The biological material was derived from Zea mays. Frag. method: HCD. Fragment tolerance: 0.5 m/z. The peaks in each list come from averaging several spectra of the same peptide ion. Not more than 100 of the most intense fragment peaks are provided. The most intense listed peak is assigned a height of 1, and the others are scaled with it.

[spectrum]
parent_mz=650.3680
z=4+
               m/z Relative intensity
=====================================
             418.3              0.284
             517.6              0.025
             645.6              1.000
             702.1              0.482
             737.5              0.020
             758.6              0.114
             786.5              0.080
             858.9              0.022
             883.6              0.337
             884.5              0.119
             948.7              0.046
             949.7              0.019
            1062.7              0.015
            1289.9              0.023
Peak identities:
| m/z | ion |
|---|---|
| 786.5 | y7 |
| 883.6 | y8 +P |
| 418.3 | b7²⁺ |
| 948.7 | b8 +L |
| 1289.9 | b11 +LLD |
| 645.6 | b11²⁺ |
| 702.1 | b12²⁺ +L |
| 758.6 | b13²⁺ +L |
| 858.9 | b15²⁺ +EA |
| 737.5 | b20³⁺ |
| 884.5 | y8 M+1 |
| 949.7 | b8 M+1 |
Proposed sequence: RVLDTLHLLLDLLEAPDPANLEK
ID confidence: 90%
Explained intensity: 98%
Cleavages seen: 8 of 22
Protein: Sucrose synthase 1 (SH-1, P04712)
Protein's organism: Zea mays